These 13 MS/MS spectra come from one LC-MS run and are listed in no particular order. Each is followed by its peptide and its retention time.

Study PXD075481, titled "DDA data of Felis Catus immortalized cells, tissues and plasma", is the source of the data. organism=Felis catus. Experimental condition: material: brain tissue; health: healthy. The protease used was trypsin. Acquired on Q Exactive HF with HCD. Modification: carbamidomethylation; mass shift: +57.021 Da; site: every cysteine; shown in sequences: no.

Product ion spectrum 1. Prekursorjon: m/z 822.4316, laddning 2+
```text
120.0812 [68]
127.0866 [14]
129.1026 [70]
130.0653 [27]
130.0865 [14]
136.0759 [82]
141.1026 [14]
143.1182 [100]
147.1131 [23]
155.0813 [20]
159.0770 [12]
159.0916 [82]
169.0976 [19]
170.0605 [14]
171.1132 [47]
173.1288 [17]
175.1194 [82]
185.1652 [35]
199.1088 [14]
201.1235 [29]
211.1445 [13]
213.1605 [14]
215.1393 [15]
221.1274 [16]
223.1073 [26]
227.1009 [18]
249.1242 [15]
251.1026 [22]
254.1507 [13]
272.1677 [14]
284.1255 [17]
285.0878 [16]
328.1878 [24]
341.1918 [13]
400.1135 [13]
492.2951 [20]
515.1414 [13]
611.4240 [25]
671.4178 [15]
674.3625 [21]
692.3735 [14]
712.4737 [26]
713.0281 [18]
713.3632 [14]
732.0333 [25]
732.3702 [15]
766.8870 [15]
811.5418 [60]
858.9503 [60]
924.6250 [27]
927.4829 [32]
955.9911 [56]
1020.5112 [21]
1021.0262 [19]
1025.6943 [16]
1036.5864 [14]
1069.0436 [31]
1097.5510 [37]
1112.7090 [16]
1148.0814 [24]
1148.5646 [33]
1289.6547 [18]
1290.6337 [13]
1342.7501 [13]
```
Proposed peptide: WDDDSTIVTPIILR (99%)
Peaks accounted for: 175.1194 (y_1) | 611.4240 (y_5) | 712.4737 (y_6) | 811.5418 (y_7) | 924.6250 (y_8) | 1112.7090 (y_10) | 1342.7501 (y_12) | 159.0916 (W immonium)
tR = 96.1 min

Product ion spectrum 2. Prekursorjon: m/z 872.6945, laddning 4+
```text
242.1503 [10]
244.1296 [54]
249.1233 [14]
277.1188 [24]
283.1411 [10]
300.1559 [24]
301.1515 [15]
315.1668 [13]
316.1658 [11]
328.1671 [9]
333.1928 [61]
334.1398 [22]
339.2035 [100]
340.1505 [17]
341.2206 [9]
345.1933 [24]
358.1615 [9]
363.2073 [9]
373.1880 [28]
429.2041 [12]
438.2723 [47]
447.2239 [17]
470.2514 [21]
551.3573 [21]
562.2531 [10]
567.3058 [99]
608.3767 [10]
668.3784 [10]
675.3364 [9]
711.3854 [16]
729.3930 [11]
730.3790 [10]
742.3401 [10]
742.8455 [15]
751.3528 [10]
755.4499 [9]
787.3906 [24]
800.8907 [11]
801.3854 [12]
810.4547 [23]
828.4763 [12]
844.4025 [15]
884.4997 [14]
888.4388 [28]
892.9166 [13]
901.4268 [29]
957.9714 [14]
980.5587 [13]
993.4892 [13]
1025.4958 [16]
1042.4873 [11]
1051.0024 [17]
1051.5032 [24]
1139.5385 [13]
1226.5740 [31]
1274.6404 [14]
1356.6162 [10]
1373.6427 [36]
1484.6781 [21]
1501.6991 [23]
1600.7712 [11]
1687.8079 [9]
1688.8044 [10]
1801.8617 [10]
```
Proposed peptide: AATFPLQVLGFEIDALNSVQFSNHTGYPHWK (99%)
Peaks accounted for: 333.1928 (y_2) | 470.2514 (y_3) | 567.3058 (y_4) | 730.3790 (y_5) | 787.3906 (y_6) | 888.4388 (y_7) | 1025.4958 (y_8) | 1139.5385 (y_9) | 1226.5740 (y_10) | 1373.6427 (y_11) | 1501.6991 (y_12) | 751.3528 (y_12^2) | 1600.7712 (y_13) | 800.8907 (y_13^2) | 1687.8079 (y_14) | 844.4025 (y_14^2) | 1801.8617 (y_15) | 901.4268 (y_15^2) | 957.9714 (y_16^2) | 993.4892 (y_17^2) | 1051.0024 (y_18^2) | 244.1296 (b_3) | 729.3930 (b_7) | 316.1658 (y_2-17) | 1356.6162 (y_11-17) | 1484.6781 (y_12-17) | 742.3401 (y_12-18^2) | 742.8455 (y_12-17^2) | 892.9166 (y_15-17^2) | 1042.4873 (y_18-17^2) | 373.1880 (b_4-18) | 711.3854 (b_7-18) | 810.4547 (b_8-18) | 980.5587 (b_10-18) | 242.1503 (internal-LQ) | 249.1233 (internal-TF) | 277.1188 (internal-FE) | 283.1411 (internal-NSV-18) | 300.1559 (internal-IDA) | 301.1515 (internal-NSV) | 315.1668 (internal-LNS) | 334.1398 (internal-GFE) | 339.2035 (internal-PLQ) | 340.1505 (internal-EID-18) | 341.2206 (internal-LQV) | 358.1615 (internal-EID) | 438.2723 (internal-PLQV) | 447.2239 (internal-LGFE) | 551.3573 (internal-PLQVL) | 608.3767 (internal-PLQVLG) | 801.3854 (y_13^2 iso1) | 1051.5032 (y_18^2 iso1) | 1688.8044 (y_14 iso1)
tR = 161.1 min

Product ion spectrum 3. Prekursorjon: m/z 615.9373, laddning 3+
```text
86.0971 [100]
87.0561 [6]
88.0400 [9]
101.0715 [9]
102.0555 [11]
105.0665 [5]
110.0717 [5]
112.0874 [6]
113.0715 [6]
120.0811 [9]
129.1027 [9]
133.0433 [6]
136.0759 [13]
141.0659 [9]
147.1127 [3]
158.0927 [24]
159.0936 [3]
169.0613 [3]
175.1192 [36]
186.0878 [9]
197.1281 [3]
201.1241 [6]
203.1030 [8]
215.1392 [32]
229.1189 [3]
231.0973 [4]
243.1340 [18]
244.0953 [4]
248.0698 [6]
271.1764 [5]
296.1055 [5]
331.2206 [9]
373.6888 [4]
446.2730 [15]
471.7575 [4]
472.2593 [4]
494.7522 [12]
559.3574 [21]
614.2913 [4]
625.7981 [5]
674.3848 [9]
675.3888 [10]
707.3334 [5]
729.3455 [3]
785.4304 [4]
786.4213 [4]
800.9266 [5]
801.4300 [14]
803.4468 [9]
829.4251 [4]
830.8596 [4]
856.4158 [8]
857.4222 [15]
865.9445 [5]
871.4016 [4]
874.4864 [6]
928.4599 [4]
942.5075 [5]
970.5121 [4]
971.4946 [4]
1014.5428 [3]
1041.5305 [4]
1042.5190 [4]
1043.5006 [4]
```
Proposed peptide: NASCYFDIEWNDRR (99%)
Peaks accounted for: 175.1192 (y_1) | 331.2206 (y_2) | 373.6888 (y_5^2) | 494.7522 (y_7^2) | 625.7981 (y_9^2) | 707.3334 (y_10^2) | 830.8596 (y_12^2) | 186.0878 (b_2) | 729.3455 (y_5-17) | 169.0613 (b_2-17) | 87.0561 (a_1) | 158.0927 (a_2) | 201.1241 (internal-DI-28) | 229.1189 (internal-DI) | 248.0698 (internal-SC) | 86.0971 (L/I immonium) | 88.0400 (D immonium) | 102.0555 (E immonium) | 112.0874 (R-17 immonium) | 120.0811 (F immonium) | 133.0433 (C(cam) immonium) | 136.0759 (Y immonium) | 159.0936 (W immonium)
Looks chimeric with: LEVERDNLAQDLGTLR (3+, m/z 614.66): 243.1340 (b_2) | 446.2730 (y_4) | 559.3574 (y_5) | 674.3848 (y_6) | 856.4158 (b_7)
tR = 75.2 min

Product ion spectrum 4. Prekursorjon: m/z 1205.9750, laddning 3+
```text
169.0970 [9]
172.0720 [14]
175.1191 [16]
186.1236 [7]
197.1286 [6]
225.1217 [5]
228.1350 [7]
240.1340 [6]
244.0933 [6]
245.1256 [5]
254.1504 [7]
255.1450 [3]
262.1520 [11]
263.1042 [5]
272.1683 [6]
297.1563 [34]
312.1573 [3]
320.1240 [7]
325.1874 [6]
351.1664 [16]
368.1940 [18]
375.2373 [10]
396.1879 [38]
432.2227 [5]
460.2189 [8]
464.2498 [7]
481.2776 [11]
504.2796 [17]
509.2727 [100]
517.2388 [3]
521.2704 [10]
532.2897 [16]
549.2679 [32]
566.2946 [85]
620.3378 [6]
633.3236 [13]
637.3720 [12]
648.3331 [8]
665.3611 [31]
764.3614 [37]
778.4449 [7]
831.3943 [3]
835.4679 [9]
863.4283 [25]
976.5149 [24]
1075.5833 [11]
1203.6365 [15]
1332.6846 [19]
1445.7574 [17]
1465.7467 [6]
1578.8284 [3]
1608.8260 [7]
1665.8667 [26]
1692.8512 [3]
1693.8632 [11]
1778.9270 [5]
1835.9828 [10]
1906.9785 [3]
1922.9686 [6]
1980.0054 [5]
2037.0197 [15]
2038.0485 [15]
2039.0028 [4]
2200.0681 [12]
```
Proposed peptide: [Gln->pyro-Glu]-QLGNLGVLGITAPAQYGGSGLGYLEQVLVMEEISR (99%)
Peaks accounted for: 175.1191 (y_1) | 262.1520 (y_2) | 375.2373 (y_3) | 504.2796 (y_4) | 633.3236 (y_5) | 764.3614 (y_6) | 863.4283 (y_7) | 432.2227 (y_7^2) | 976.5149 (y_8) | 1075.5833 (y_9) | 1203.6365 (y_10) | 1332.6846 (y_11) | 1445.7574 (y_12) | 1608.8260 (y_13) | 1665.8667 (y_14) | 1778.9270 (y_15) | 1835.9828 (y_16) | 1922.9686 (y_17) | 1980.0054 (y_18) | 2037.0197 (y_19) | 2200.0681 (y_20) | 225.1217 (b_2) | 396.1879 (b_4) | 509.2727 (b_5) | 566.2946 (b_6) | 665.3611 (b_7) | 778.4449 (b_8) | 835.4679 (b_9) | 1693.8632 (b_18) | 245.1256 (y_2-17) | 549.2679 (b_6-17) | 648.3331 (b_7-17) | 197.1286 (a_2) | 254.1504 (a_3) | 368.1940 (a_4) | 481.2776 (a_5) | 637.3720 (a_7) | 169.0970 (internal-AP) | 172.0720 (internal-GN) | 228.1350 (internal-NL) | 240.1340 (internal-APA) | 297.1563 (internal-PAQ) | 460.2189 (internal-PAQY) | 517.2388 (internal-PAQYG)
tR = 199.9 min

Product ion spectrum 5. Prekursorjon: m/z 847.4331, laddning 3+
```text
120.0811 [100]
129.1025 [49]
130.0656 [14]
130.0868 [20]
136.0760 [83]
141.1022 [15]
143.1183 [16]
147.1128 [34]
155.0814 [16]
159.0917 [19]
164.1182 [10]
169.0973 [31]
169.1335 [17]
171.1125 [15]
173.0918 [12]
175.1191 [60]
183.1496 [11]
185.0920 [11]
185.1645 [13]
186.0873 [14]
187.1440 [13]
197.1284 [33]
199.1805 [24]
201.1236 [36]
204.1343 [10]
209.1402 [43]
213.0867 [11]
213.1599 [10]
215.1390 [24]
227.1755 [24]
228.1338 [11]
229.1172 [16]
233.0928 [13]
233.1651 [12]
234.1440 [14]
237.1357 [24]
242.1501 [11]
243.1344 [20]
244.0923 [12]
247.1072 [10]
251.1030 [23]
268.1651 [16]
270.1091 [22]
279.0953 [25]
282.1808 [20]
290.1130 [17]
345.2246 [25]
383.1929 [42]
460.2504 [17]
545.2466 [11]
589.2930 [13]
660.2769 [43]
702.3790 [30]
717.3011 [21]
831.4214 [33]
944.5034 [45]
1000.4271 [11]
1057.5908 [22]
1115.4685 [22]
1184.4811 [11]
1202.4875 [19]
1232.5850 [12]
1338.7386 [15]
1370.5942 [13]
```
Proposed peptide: RDAMADGPWDSPALILELEDAVR (99%)
Peaks accounted for: 175.1191 (y_1) | 345.2246 (y_3) | 460.2504 (y_4) | 589.2930 (y_5) | 702.3790 (y_6) | 831.4214 (y_7) | 944.5034 (y_8) | 1057.5908 (y_9) | 545.2466 (b_5) | 660.2769 (b_6) | 717.3011 (b_7) | 1000.4271 (b_9) | 1115.4685 (b_10) | 1202.4875 (b_11) | 1370.5942 (b_13) | 1184.4811 (b_11-18) | 244.0923 (internal-ADG) | 270.1091 (internal-DGP) | 282.1808 (internal-PAL) | 159.0917 (W immonium)
tR = 144.6 min

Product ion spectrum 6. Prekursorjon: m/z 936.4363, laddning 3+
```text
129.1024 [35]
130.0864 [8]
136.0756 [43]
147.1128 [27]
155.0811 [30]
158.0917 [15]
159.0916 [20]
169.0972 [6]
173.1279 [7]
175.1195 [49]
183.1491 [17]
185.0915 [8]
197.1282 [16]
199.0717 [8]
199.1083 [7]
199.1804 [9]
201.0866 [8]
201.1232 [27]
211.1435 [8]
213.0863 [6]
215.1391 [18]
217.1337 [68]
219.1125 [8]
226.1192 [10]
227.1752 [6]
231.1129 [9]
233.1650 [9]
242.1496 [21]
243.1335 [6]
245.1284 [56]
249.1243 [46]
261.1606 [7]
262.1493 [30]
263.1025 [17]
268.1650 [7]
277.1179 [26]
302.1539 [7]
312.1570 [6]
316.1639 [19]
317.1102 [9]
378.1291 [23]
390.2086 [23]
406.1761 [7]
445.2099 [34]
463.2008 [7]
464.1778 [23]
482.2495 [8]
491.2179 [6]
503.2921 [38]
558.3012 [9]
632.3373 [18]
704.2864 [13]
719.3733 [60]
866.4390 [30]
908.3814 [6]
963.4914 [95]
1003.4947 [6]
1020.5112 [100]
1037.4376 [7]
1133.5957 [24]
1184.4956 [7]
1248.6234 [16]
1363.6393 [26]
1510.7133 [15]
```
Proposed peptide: EFFGSGDPFAELFDDLGPFSELQSR (99%)
Peaks accounted for: 175.1195 (y_1) | 262.1493 (y_2) | 390.2086 (y_3) | 503.2921 (y_4) | 632.3373 (y_5) | 719.3733 (y_6) | 866.4390 (y_7) | 963.4914 (y_8) | 482.2495 (y_8^2) | 1020.5112 (y_9) | 1133.5957 (y_10) | 1248.6234 (y_11) | 1363.6393 (y_12) | 1510.7133 (y_13) | 277.1179 (b_2) | 1184.4956 (b_11) | 158.0917 (y_1-17) | 245.1284 (y_2-17) | 1003.4947 (y_9-17) | 558.3012 (y_10-18^2) | 406.1761 (b_3-18) | 463.2008 (b_4-18) | 1037.4376 (b_10-18) | 249.1243 (a_2) | 155.0811 (internal-GP) | 185.0915 (internal-DP-28) | 201.0866 (internal-AE) | 213.0863 (internal-DP) | 215.1391 (internal-EL-28) | 219.1125 (internal-FA) | 233.1650 (internal-LF-28) | 242.1496 (internal-LQ) | 243.1335 (internal-EL) | 261.1606 (internal-LF) | 263.1025 (internal-FD) | 268.1650 (internal-LGP) | 316.1639 (internal-PFA) | 317.1102 (internal-GSGD) | 378.1291 (internal-FDD) | 445.2099 (internal-PFAE) | 491.2179 (internal-LFDD)
tR = 183.8 min

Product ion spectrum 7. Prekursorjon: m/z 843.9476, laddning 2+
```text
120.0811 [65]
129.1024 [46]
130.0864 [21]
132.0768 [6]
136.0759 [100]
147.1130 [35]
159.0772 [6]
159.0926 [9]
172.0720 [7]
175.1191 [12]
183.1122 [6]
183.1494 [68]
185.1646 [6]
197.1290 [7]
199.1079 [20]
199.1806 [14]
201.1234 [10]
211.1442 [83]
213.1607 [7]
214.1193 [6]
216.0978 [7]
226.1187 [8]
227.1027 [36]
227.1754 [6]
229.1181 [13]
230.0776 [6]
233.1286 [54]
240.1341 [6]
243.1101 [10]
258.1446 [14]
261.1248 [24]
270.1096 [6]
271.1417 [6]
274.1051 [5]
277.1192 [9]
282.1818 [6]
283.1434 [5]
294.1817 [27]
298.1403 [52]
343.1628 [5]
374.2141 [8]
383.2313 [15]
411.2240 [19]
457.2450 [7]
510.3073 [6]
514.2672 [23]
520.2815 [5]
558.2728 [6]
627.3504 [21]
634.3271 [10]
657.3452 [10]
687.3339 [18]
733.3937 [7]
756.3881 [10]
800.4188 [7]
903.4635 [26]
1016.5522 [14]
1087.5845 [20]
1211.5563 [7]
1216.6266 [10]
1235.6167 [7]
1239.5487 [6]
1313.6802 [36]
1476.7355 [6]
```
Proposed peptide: LPYPEAIFEIGYFK (99%)
Peaks accounted for: 147.1130 (y_1) | 294.1817 (y_2) | 457.2450 (y_3) | 514.2672 (y_4) | 627.3504 (y_5) | 756.3881 (y_6) | 903.4635 (y_7) | 1016.5522 (y_8) | 1087.5845 (y_9) | 1216.6266 (y_10) | 1313.6802 (y_11) | 657.3452 (y_11^2) | 1476.7355 (y_12) | 211.1442 (b_2) | 129.1024 (y_1-18) | 130.0864 (y_1-17) | 183.1494 (a_2) | 199.1079 (internal-PE-28) | 227.1027 (internal-PE) | 233.1286 (internal-PY-28) | 261.1248 (internal-PY) | 277.1192 (internal-FE) | 298.1403 (internal-PEA) | 411.2240 (internal-PEAI) | 687.3339 (internal-PEAIFE) | 120.0811 (F immonium) | 136.0759 (Y immonium)
Looks chimeric with: IDNQSQPLGNKVEMEIVNMLEK (3+, m/z 843.76): 229.1181 (b_2) | 343.1628 (b_3) | 520.2815 (y_4) | 634.3271 (y_5) | 733.3937 (y_6)
tR = 131.2 min

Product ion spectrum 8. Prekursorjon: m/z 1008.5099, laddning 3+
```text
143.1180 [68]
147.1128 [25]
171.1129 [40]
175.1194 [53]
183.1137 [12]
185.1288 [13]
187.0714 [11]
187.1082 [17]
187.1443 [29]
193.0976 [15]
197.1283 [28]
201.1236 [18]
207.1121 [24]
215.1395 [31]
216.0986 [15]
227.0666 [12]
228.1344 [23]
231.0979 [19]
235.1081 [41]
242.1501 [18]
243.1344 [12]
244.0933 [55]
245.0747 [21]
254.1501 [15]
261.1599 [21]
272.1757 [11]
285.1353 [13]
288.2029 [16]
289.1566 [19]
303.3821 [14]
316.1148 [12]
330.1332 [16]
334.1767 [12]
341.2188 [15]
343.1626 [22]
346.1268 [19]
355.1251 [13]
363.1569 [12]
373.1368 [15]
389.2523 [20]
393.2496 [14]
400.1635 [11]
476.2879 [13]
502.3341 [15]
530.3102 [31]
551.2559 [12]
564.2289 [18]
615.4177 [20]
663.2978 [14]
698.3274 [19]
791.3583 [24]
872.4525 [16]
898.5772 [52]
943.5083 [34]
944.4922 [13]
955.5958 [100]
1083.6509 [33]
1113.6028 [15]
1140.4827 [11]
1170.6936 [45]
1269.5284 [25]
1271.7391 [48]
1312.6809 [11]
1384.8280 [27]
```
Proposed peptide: YAVDDVQYADEIASVLTSQGPSVLLTLR (99%)
Peaks accounted for: 175.1194 (y_1) | 288.2029 (y_2) | 389.2523 (y_3) | 502.3341 (y_4) | 615.4177 (y_5) | 898.5772 (y_8) | 955.5958 (y_9) | 1083.6509 (y_10) | 1170.6936 (y_11) | 1271.7391 (y_12) | 1384.8280 (y_13) | 235.1081 (b_2) | 334.1767 (b_3) | 564.2289 (b_5) | 663.2978 (b_6) | 791.3583 (b_7) | 1140.4827 (b_10) | 1269.5284 (b_11) | 207.1121 (a_2) | 143.1180 (internal-AV-28) | 171.1129 (internal-AV) | 185.1288 (internal-IA) | 187.0714 (internal-AD) | 187.1082 (internal-SV) | 187.1443 (internal-LT-28) | 197.1283 (internal-LT-18) | 215.1395 (internal-LT) | 216.0986 (internal-SQ) | 228.1344 (internal-VQ) | 243.1344 (internal-EI) | 316.1148 (internal-ADE) | 343.1626 (internal-DVQ)
tR = 181.8 min

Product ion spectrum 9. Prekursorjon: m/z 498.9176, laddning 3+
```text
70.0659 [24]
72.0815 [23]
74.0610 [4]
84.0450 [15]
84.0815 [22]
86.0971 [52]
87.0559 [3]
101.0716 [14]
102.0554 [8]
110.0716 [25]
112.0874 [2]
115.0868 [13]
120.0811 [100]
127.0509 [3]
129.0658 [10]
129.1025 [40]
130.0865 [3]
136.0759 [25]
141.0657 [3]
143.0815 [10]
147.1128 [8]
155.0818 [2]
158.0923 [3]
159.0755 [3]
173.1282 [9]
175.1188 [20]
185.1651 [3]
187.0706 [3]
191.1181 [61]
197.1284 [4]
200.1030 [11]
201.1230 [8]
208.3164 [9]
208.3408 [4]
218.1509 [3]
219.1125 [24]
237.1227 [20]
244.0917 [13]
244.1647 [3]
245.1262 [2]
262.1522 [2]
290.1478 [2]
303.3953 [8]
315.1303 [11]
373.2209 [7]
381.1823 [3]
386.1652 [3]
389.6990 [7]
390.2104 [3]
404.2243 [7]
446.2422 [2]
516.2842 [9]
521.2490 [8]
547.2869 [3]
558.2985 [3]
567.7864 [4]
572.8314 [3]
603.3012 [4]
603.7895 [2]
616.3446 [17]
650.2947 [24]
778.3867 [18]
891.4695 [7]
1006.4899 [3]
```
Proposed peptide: AFAAGADIKEMQSR (99%)
Peaks accounted for: 175.1188 (y_1) | 262.1522 (y_2) | 390.2104 (y_3) | 521.2490 (y_4) | 650.2947 (y_5) | 778.3867 (y_6) | 389.6990 (y_6^2) | 891.4695 (y_7) | 446.2422 (y_7^2) | 1006.4899 (y_8) | 567.7864 (y_10^2) | 603.3012 (y_11^2) | 219.1125 (b_2) | 290.1478 (b_3) | 158.0923 (y_1-17) | 245.1262 (y_2-17) | 381.1823 (y_6-17^2) | 191.1181 (a_2) | 115.0868 (internal-AA-28) | 129.0658 (internal-AG) | 143.0815 (internal-AA) | 159.0755 (internal-AD-28) | 187.0706 (internal-AD) | 200.1030 (internal-AAG) | 244.0917 (internal-GAD) | 315.1303 (internal-AGAD) | 84.0450 (E-18 immonium) | 84.0815 (K-17 immonium) | 86.0971 (L/I immonium) | 101.0716 (Q immonium) | 102.0554 (E immonium) | 112.0874 (R-17 immonium) | 120.0811 (F immonium)
tR = 45.1 min

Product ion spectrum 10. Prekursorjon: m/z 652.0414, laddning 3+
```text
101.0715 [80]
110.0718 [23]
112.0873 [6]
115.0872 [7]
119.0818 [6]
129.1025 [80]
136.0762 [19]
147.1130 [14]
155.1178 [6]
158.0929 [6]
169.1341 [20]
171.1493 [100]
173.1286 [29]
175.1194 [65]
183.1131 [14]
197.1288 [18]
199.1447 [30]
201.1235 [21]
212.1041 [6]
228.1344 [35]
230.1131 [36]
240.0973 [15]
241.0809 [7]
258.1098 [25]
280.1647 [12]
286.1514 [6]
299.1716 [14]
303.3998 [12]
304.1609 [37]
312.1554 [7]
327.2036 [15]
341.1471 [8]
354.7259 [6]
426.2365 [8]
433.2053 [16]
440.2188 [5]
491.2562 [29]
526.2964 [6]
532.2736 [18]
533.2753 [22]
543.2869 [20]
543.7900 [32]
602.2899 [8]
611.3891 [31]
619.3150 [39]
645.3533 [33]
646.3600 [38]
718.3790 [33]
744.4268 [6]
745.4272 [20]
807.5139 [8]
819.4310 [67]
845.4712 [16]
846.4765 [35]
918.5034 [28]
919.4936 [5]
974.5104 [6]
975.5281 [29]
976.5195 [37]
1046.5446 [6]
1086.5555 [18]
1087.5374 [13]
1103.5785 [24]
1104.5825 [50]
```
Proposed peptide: LKAGVAAPVTQVTVQSTQR (99%)
Peaks accounted for: 175.1194 (y_1) | 491.2562 (y_4) | 619.3150 (y_5) | 718.3790 (y_6) | 819.4310 (y_7) | 918.5034 (y_8) | 1046.5446 (y_9) | 611.3891 (b_7) | 354.7259 (b_8^2) | 807.5139 (b_9) | 158.0929 (y_1-17) | 286.1514 (y_2-17) | 602.2899 (y_5-17) | 646.3600 (precursor-17^3) | 228.1344 (internal-AGV) | 299.1716 (internal-AGVA) | 426.2365 (internal-PVTQ) | 101.0715 (Q immonium) | 112.0873 (R-17 immonium)
Looks chimeric with: VVQETVLVEER (2+, m/z 650.86): 199.1447 (b_2) | 304.1609 (y_2) | 327.2036 (b_3) | 433.2053 (y_3) | 532.2736 (y_4) | 645.3533 (y_5) | 744.4268 (y_6) | 845.4712 (y_7) | 974.5104 (y_8)
tR = 43.1 min

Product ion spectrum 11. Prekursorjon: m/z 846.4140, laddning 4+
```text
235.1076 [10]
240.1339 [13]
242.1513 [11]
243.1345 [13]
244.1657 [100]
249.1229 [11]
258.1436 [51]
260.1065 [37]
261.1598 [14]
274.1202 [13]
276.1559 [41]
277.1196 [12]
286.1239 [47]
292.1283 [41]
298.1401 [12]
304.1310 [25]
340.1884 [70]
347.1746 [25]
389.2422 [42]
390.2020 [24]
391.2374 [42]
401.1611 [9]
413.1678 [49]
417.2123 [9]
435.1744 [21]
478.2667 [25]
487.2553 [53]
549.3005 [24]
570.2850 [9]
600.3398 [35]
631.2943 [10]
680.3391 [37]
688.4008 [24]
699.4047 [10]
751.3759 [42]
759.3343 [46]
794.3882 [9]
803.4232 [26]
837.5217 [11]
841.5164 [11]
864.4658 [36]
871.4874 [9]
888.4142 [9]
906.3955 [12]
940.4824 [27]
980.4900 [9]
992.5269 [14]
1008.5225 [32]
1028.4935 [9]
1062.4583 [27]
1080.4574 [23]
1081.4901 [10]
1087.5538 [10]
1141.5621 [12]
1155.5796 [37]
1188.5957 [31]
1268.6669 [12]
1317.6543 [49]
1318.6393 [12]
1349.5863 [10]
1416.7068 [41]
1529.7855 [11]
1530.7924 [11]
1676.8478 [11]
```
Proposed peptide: KSMPEADFSSWTPLEFLVETFHDWIIEK (99%)
Peaks accounted for: 276.1559 (y_2) | 389.2422 (y_3) | 688.4008 (y_5) | 803.4232 (y_6) | 940.4824 (y_7) | 1087.5538 (y_8) | 1188.5957 (y_9) | 1317.6543 (y_10) | 1416.7068 (y_11) | 1529.7855 (y_12) | 1676.8478 (y_13) | 1008.5225 (y_16^2) | 980.4900 (y_24^3) | 347.1746 (b_3) | 759.3343 (b_7) | 906.3955 (b_8) | 1080.4574 (b_10) | 258.1436 (y_2-18) | 1062.4583 (b_10-18) | 1349.5863 (b_12-18) | 298.1401 (internal-PEA) | 390.2020 (internal-LEF) | 413.1678 (internal-PEAD) | 487.2553 (internal-PLEF) | 600.3398 (internal-PLEFL) | 699.4047 (internal-PLEFLV) | 1530.7924 (y_12 iso1)
Looks chimeric with: ATMMLTVGGTAYAIYQLAMASFPK (3+, m/z 846.08): 244.1657 (y_2) | 304.1310 (b_3) | 435.1744 (b_4) | 478.2667 (y_4) | 549.3005 (y_5) | 680.3391 (y_6) | 751.3759 (y_7) | 864.4658 (y_8) | 1155.5796 (y_10) | 1268.6669 (y_11)
tR = 216.8 min

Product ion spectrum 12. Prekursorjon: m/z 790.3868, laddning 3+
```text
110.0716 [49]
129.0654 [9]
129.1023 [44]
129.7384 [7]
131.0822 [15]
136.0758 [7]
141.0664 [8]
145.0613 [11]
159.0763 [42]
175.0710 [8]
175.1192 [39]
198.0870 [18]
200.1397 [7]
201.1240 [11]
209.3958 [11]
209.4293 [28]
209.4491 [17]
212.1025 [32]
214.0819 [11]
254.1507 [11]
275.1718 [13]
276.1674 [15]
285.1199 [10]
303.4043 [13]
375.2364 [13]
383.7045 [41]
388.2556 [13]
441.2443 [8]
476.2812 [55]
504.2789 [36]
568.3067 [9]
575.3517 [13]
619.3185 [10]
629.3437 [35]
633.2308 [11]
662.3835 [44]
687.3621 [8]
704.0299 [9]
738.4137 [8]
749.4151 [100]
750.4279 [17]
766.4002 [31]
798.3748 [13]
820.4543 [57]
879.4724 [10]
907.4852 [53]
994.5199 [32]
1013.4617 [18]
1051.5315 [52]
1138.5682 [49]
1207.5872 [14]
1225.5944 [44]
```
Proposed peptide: ASASGSGAQVGGTISSGSSASSVTVTR (99%)
Peaks accounted for: 175.1192 (y_1) | 276.1674 (y_2) | 375.2364 (y_3) | 476.2812 (y_4) | 575.3517 (y_5) | 662.3835 (y_6) | 749.4151 (y_7) | 820.4543 (y_8) | 907.4852 (y_9) | 994.5199 (y_10) | 1051.5315 (y_11) | 1138.5682 (y_12) | 1225.5944 (y_13) | 159.0763 (b_2) | 1207.5872 (y_13-18) | 141.0664 (b_2-18) | 212.1025 (b_3-18) | 798.3748 (b_10-18) | 1013.4617 (b_13-18) | 131.0822 (a_2) | 129.0654 (internal-GA) | 145.0613 (internal-SG) | 175.0710 (internal-SS) | 201.1240 (internal-IS)
tR = 40.7 min

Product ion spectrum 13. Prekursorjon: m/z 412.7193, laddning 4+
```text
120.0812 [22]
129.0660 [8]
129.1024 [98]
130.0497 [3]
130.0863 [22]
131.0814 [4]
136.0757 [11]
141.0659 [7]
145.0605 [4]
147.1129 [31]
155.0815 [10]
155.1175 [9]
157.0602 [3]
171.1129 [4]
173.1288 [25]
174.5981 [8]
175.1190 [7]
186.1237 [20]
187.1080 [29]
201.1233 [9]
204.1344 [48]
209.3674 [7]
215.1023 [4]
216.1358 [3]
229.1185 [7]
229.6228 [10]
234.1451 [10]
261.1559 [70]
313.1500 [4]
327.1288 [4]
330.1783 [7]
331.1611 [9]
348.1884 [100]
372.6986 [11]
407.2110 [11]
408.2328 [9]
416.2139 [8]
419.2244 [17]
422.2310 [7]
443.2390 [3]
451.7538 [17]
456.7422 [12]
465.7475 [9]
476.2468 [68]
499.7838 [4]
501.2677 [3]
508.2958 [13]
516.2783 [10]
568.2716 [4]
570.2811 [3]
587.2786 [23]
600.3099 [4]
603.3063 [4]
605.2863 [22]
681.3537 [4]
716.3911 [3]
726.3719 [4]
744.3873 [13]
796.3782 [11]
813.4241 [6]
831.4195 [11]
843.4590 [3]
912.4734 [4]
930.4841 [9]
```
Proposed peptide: KSDGKIDVSIEGASGGK (99%)
Peaks accounted for: 147.1129 (y_1) | 204.1344 (y_2) | 261.1559 (y_3) | 131.0814 (y_3^2) | 348.1884 (y_4) | 174.5981 (y_4^2) | 419.2244 (y_5) | 476.2468 (y_6) | 605.2863 (y_7) | 216.1358 (b_2) | 331.1611 (b_3) | 516.2783 (b_5) | 744.3873 (b_7) | 372.6986 (b_7^2) | 843.4590 (b_8) | 422.2310 (b_8^2) | 930.4841 (b_9) | 465.7475 (b_9^2) | 129.1024 (y_1-18) | 130.0863 (y_1-17) | 186.1237 (y_2-18) | 187.1080 (y_2-17) | 330.1783 (y_4-18) | 229.6228 (y_6-18^2) | 587.2786 (y_7-18) | 313.1500 (b_3-18) | 726.3719 (b_7-18) | 912.4734 (b_9-18) | 456.7422 (b_9-18^2) | 716.3911 (a_7) | 129.0660 (internal-GA) | 145.0605 (internal-SG) | 173.1288 (internal-SI-28) | 201.1233 (internal-SI) | 215.1023 (internal-DV) | 229.1185 (internal-ID)
tR = 26.8 min